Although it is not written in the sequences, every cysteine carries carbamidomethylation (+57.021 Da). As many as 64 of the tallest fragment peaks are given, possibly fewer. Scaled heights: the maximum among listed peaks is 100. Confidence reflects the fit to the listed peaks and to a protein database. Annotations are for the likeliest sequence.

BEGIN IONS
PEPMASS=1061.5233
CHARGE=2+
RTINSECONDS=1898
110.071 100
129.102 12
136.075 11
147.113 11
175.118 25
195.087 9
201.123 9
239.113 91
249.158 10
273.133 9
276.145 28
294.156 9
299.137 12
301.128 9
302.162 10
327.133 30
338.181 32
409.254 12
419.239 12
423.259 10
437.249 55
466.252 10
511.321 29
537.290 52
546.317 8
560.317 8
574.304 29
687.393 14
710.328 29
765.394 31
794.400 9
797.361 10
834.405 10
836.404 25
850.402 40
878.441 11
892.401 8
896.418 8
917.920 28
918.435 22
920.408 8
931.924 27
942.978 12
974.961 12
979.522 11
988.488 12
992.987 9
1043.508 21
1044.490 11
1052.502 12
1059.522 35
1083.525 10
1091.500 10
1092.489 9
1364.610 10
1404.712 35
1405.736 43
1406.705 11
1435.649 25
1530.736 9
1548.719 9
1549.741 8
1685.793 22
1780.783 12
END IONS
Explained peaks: 110.071 [imm. H], 129.102 [y1-H2O], 136.075 [imm. Y], 147.113 [y1], 201.123 [internal-TV], 239.113 [b2], 273.133 [internal-HY-CO], 301.128 [internal-HY], 338.181 [b3], 409.254 [a4], 419.239 [b4-H2O], 423.259 [y3], 437.249 [b4], 560.317 [y4], 574.304 [b5], 687.393 [b6], 794.400 [y6], 834.405 [y13-H2O 2+], 850.402 [b14 2+], 931.924 [b15 2+], 988.488 [b16 2+], 992.987 [y16 2+], 1052.502 [precursor-H2O 2+], 1091.500 [y8], 1364.610 [y10], 1435.649 [y11], 1530.736 [y12-H2O], 1548.719 [y12], 1685.793 [y13]
Candidate sequences:
- HTVVHLACICHSFHYIK (99%)
Modifications: only the fixed ones; Mass error: -3.8 ppm; Cleavages seen: 13 of 16; Residues the ladder does not order: C8-I9, C10-H11, S12-F13

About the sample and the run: The sample was obtained from Homo sapiens. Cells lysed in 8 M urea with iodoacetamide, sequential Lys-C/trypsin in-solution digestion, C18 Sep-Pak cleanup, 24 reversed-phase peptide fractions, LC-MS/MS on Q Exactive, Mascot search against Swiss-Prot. Sample conditions: run type: fraction series; strain: HCCLM3; material: cells; health: hepatocellular carcinoma; method: Q Exactive, data-dependent LC-MS/MS. MS2 fragmentation method: HCD.